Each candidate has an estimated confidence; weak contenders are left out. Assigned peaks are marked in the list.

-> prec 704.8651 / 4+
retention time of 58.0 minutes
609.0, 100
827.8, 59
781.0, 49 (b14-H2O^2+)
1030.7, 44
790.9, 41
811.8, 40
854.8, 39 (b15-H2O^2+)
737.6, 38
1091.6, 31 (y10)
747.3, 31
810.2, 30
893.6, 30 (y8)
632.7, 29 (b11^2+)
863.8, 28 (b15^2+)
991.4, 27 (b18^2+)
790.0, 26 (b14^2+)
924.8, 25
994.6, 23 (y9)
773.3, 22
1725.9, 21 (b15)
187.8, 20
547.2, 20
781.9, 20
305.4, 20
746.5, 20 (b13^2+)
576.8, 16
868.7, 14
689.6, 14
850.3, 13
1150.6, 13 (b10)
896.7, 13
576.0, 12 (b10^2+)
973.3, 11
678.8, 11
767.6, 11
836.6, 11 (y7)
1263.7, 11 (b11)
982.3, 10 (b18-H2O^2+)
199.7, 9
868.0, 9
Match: LLDGHIRETDLLDSFPTGVEPAQHR 90%
Chemical formula: C123H194N36O40
Mass error: +2.1 ppm
Backbone bonds with an ion: 8 of 24
Species: Pogona vitticeps

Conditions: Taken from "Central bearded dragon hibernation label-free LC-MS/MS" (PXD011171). Source species: Pogona vitticeps. The digestion used trypsin. The data come from Orbitrap Fusion Lumos. Fragment tolerance: 0.5 m/z.